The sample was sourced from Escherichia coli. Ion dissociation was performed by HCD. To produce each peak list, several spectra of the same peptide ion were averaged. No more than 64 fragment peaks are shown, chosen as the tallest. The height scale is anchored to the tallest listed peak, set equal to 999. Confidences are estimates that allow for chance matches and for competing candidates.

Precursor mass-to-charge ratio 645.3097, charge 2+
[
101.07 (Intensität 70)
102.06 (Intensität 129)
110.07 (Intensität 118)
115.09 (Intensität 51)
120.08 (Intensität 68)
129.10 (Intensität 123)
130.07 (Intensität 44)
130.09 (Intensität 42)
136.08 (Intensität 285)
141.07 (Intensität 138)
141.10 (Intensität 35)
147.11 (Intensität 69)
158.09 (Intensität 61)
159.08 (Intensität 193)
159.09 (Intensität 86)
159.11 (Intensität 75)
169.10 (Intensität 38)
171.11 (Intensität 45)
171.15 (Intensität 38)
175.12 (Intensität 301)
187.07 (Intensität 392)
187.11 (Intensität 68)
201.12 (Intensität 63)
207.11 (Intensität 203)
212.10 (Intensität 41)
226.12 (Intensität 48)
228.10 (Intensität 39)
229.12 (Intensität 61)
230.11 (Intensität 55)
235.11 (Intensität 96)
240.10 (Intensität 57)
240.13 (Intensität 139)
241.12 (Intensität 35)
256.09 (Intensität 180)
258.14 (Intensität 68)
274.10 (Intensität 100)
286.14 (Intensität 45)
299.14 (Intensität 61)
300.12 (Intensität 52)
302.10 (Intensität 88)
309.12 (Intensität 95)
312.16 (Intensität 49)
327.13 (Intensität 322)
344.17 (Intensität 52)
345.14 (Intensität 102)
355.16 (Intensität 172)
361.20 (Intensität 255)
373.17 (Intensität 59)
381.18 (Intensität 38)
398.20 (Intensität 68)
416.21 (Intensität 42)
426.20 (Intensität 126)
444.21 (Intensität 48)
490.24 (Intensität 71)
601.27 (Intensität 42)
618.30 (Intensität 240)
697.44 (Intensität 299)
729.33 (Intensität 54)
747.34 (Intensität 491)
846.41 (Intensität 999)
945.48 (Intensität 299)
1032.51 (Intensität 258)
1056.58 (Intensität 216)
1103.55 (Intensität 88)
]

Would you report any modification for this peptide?
No.

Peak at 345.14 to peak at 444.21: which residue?
Measured gap 99.07 versus residue mass 99.07: a match to valine (V).

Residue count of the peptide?
11 residues in total.

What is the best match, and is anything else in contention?
ADASVVEQEWR (firm)

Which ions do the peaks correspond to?
175.12: y1 +R | 361.20: y2 +W | 490.24: y3 +E | 618.30: y4 +Q | 747.34: y5 +E | 846.41: y6 +V | 945.48: y7 +V | 1032.51: y8 +S | 1103.55: y9 +A | 187.07: b2 +AD | 345.14: b4 +AS | 444.21: b5 +V | 158.09: y1-NH3 | 344.17: y2-NH3 | 601.27: y4-NH3 | 729.33: y5-H2O | 240.10: b3-H2O | 327.13: b4-H2O | 426.20: b5-H2O | 159.08: a2 | 230.11: a3 | 416.21: a5 | 159.11: int(SV-CO) | 169.10: int(SV-H2O) | 187.11: int(SV) | 201.12: int(VE-CO) | 229.12: int(VE) | 240.13: int(ASV-H2O) | 256.09: int(DAS-H2O) | 258.14: int(ASV) | 274.10: int(DAS) | 373.17: int(DASV) | 101.07: imm Q | 102.06: imm E | 159.09: imm W

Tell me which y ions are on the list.
y1, y2, y3, y4, y5, y6, y7, y8 and y9.

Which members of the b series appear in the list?
b2, b4 and b5.

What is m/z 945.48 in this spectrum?
m/z: 945.48 | Ion: y7 | Description: the last 7 residues (VVEQEWR), charge 1+